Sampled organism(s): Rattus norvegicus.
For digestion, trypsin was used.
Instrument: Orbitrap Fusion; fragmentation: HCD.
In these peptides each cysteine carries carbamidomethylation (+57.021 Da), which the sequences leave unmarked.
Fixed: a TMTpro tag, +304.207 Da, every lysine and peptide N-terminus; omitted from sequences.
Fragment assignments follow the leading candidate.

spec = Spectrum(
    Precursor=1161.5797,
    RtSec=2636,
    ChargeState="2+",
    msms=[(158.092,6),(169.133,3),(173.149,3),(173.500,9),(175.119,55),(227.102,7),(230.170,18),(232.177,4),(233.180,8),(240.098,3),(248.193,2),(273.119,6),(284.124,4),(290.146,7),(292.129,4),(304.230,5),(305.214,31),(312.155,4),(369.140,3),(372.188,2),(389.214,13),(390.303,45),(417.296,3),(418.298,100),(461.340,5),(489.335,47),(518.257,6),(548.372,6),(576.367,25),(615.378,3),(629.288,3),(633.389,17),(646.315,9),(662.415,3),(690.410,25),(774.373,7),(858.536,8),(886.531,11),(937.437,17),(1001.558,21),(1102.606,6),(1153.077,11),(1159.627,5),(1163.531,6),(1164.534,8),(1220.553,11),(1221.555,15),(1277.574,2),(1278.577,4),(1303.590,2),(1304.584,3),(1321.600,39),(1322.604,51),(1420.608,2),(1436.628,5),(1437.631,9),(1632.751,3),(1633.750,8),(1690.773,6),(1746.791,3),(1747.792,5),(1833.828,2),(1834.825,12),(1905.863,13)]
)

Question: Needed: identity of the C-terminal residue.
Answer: Arginine [R].

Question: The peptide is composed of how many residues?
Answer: It contains 19 residues.

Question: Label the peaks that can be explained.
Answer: y1-NH3 (158.09); y1 (175.12); internal-PE (227.10); y2-NH3 (273.12); internal-GPE (284.12); y2 (290.15); internal-YQ (292.13); tag ion (305.21); internal-PVD (312.16); y3-NH3 (372.19); y3 (389.21); a1 (390.30); b1 (418.30); a2 (461.34); b2 (489.34); y4 (518.26); a3 (548.37); b3 (576.37); b4-H2O (615.38); y5-NH3 (629.29); b4 (633.39); y5 (646.32); a5 (662.42); b5 (690.41); y6 (774.37); a7 (858.54); b7 (886.53); y7 (937.44); b8 (1001.56); b9 (1102.61); p-NH3++ (1153.08); b10 (1159.63); y9 (1163.53); y9 M+1 (1164.53); y10 (1220.55); y10 M+1 (1221.56); y11-H2O (1303.59); y11-NH3 (1304.58); y11 (1321.60); y11 M+1 (1322.60); y12 (1436.63); y12 M+1 (1437.63); y14 (1632.75); y16 (1746.79); y16 M+1 (1747.79); y17 (1833.83)

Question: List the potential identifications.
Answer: LASGGPVDTGPEYQQEVDR
Match probability: 99%
Other candidates: none close

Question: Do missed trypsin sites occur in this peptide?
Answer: None were missed.

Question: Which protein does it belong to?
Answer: ATP synthase peripheral stalk subunit F6, mitochondrial (Atp5pf, P21571), residues 55 to 73.